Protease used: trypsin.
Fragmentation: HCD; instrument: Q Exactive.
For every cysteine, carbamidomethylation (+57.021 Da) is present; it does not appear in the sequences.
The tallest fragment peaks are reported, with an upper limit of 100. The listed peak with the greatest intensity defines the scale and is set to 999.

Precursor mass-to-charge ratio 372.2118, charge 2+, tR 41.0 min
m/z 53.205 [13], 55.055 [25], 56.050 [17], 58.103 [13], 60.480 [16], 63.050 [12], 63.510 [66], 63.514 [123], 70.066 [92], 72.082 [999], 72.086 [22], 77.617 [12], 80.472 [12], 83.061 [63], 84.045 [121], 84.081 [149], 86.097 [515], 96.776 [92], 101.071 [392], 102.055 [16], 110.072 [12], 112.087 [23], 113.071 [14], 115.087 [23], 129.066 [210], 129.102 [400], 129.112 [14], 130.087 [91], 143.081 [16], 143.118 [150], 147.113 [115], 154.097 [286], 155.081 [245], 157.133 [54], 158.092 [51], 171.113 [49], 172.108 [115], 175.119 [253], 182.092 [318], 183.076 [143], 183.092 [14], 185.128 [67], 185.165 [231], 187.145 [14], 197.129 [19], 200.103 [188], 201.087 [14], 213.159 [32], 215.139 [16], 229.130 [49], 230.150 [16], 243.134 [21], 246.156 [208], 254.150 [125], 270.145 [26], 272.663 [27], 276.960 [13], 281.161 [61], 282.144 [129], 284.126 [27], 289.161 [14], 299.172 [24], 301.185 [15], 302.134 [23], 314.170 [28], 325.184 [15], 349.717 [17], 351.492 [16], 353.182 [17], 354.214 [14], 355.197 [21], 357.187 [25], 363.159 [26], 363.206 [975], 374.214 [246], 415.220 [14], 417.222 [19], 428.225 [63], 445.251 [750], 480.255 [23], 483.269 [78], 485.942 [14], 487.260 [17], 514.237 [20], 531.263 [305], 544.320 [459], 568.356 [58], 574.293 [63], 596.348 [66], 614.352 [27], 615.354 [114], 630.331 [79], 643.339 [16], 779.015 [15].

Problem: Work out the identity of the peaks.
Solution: [(72.08, "imm V"), (84.05, "imm Q-NH3"), (101.07, "a1+"), (112.09, "imm R-NH3"), (129.11, "imm R"), (143.12, "int. AV-CO"), (158.09, "y1-NH3+"), (171.11, "int. AV"), (172.11, "a2+"), (175.12, "y1+"), (182.09, "b2-H2O+"), (183.08, "b2-NH3+"), (200.10, "b2+"), (229.13, "y2-NH3+"), (246.16, "y2+"), (272.66, "y5++"), (281.16, "b3-H2O+"), (282.14, "b3-NH3+"), (299.17, "b3+"), (353.18, "b4-NH3+"), (357.19, "y3-NH3+"), (363.21, "precursor-H2O++"), (374.21, "y3+"), (428.23, "y4-NH3+"), (445.25, "y4+"), (480.26, "b5-H2O+"), (544.32, "y5+"), (615.35, "y6+")]

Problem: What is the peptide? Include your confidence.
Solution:
* QAVAQAR (prob. 99%)

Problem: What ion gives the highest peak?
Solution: The peak at m/z 72.082 is the ion imm V, which here means the immonium ion of valine.